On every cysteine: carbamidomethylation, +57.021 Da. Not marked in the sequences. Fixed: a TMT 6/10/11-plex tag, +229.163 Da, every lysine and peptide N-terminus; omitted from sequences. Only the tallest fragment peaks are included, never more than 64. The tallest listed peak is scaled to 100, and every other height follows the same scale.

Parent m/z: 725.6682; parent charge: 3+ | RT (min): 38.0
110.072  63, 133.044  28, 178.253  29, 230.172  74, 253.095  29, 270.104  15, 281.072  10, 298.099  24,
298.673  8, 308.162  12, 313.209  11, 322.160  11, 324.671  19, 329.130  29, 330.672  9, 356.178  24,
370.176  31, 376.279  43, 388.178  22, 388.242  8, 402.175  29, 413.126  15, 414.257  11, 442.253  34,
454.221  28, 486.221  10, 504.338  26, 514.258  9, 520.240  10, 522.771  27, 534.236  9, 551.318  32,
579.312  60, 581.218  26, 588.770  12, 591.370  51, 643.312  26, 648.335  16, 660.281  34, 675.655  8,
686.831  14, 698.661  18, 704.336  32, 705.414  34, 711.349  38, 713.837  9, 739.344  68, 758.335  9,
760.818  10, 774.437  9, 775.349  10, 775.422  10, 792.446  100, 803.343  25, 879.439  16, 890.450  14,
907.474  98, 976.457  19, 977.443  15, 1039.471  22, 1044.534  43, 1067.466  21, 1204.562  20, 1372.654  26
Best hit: M(ox)EHCPACHDSNSQK (confident, 99%)
Monoisotopic mass: 2173.9709 Da
Backbone bonds with an ion: 10 of 13
From protein: CsoR family transcriptional regulator (Dhaf_3728, B8FRI4)
Protein positions: 5-18
Protein's organism: Desulfitobacterium hafniense
Precursor neutral mass: 2173.983 Da
Order not fixed by the main ion series: M1-H3, P5-A6
Fragment annotation: {"y5": 792.45, "y6": 907.47, "cleaved tag": 230.17, "b4-CH4SO": 739.34, "imm(H)": 110.07, "b3-CH4SO": 579.31, "y3": 591.37, "y7": 1044.53, "y1": 376.28, "b2-CH4SO": 442.25, "y4": 705.41, "p-CH4SO³⁺": 704.34, "internal CPA": 329.13, "internal HD": 253.10, "b4²⁺": 402.18, "imm(C(cam))": 133.04, "y7²⁺": 522.77, "y10": 1372.65, "internal PACHD": 581.22, "y2": 504.34, "b3": 643.31, "b4": 803.34, "internal HC": 298.10, "b7-CH4SO": 1067.47, "y8": 1204.56, "internal HC-CO": 270.10, "internal CHD": 413.13, "y10²⁺": 686.83, "y6-NH3": 890.45, "b3²⁺": 322.16, "b6²⁺": 486.22, "y5-NH3": 775.42, "a4": 775.35, "y11-NH3²⁺": 758.34, "y7-NH3²⁺": 514.26, "y5-H2O": 774.44}

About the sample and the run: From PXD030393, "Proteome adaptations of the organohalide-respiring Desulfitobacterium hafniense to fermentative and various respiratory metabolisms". This sample is of Desulfitobacterium hafniense DCB-2 origin. Sample conditions: strain: DCB-2; material: cells; extract: OFF-Gel peptide fraction; fraction: 07. Proteins were cut into peptides with trypsin. The measurements used Orbitrap Fusion Lumos as the mass spectrometer and HCD for fragmentation.